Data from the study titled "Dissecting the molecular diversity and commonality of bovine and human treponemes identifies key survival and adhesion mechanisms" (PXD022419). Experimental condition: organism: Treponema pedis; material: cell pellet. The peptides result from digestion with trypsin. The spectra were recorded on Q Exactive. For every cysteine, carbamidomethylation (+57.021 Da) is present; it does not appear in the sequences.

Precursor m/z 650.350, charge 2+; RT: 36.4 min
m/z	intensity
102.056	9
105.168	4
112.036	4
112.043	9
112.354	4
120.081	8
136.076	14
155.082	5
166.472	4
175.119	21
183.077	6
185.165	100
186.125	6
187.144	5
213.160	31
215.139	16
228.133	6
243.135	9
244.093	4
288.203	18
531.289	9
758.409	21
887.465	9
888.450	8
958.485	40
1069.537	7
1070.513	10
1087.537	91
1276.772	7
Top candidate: VIEAENINEIR [99%]
Modifications: none
Formula: C55H94N16O20
Explained intensity: 83%
Bonds covered: 7 of 10
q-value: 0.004
Protein match: Uncharacterized protein (TPE_1918, S5ZP45)
Residues: 334-344
Precursor neutral mass: 1298.685 Da
Identified fragments: a2 = 185.165 | y9 = 1087.537 | y8 = 958.485 | b2 = 213.160 | y6 = 758.409 | y1 = 175.119 | y2 = 288.203 | internal IE-CO = 215.139 | y9-NH3 = 1070.513 | internal IE = 243.135 | y4 = 531.289 | immonium E = 102.056 | y7 = 887.465 | y9-H2O = 1069.537 | internal NI = 228.133 | internal EN = 244.093